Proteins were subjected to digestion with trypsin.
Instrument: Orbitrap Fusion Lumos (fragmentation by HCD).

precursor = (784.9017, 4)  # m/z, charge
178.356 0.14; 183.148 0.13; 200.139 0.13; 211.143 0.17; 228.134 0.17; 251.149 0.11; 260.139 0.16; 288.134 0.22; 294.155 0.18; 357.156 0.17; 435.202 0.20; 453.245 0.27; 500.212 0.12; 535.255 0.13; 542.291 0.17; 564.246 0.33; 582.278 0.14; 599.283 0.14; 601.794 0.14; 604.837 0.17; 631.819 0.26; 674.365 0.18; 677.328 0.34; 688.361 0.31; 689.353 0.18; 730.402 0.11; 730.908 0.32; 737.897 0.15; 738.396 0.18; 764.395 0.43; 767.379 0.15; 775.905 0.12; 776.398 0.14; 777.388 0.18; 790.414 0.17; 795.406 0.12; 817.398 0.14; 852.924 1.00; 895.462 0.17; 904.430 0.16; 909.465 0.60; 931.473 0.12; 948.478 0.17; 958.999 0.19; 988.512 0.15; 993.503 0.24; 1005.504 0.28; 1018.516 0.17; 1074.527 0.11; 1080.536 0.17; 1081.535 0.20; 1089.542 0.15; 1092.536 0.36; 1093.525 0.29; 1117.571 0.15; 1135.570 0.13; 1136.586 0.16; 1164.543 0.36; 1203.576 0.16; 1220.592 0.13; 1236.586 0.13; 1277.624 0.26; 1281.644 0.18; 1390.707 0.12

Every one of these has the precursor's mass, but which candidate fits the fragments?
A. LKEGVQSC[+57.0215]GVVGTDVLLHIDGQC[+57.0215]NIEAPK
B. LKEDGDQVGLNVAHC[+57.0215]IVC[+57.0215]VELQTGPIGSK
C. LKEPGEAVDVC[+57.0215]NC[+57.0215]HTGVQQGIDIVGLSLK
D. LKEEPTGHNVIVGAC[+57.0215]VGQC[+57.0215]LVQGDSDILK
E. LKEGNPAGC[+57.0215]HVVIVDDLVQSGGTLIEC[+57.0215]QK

(E)
The counts of b and y ions that match are 0 for A, 0 for B, 0 for C, 3 for D and 16 for E.

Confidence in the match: confident, 99%
Peak assignments:
435.202  y3 +C[+57.0215]QK
564.246  y4 +E
677.328  y5 +I
790.414  y6 +L
948.478  y8 +GT
1005.504  y9 +G
1092.536  y10 +S
1220.592  y11 +Q
542.291  b5
631.819  b12^2
688.361  b13^2 +I
737.897  b14^2 +V
795.406  b15^2 +D
852.924  b16^2 +D
909.465  b17^2 +L
958.999  b18^2 +V
1074.527  y10-H2O
1203.576  y11-NH3
601.794  y11-H2O^2
200.139  internal-VQ-CO
228.134  internal-VQ
738.396  b14^2 iso1